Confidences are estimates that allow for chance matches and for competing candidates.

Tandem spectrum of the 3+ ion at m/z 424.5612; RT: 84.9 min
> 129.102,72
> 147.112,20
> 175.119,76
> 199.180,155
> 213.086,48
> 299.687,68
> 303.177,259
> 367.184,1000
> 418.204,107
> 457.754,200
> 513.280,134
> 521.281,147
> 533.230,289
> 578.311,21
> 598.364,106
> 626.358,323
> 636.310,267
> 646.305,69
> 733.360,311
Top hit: GRELGLIDDQR, very high
Mods: none; Chemical formula: C52H90N18O19; Calculated monoisotopic mass: 1270.6630 Da; Share of listed intensity explained: 35%; Backbone bonds with an ion: 6 of 10; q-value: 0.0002; Protein: tRNA uridine 5-carboxymethylaminomethyl modification enzyme MnmG (mnmG, Q88RW8); Location: 453-463; Protein's organism: Pseudomonas putida
What each peak is:
175.119: y1
303.177: y2
418.204: y3
513.280: b5
533.230: y4
598.364: a6
626.358: b6

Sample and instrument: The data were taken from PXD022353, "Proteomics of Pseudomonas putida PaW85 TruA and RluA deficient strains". The material is from Pseudomonas putida KT2440. The sample: strain: PaW85 (KT2440 isogenic); material: whole cells; genotype: wild type; medium: M9 glucose + casamino acids; time: mid-log phase. Cleavage enzyme: trypsin. The instrument used was LTQ Orbitrap XL.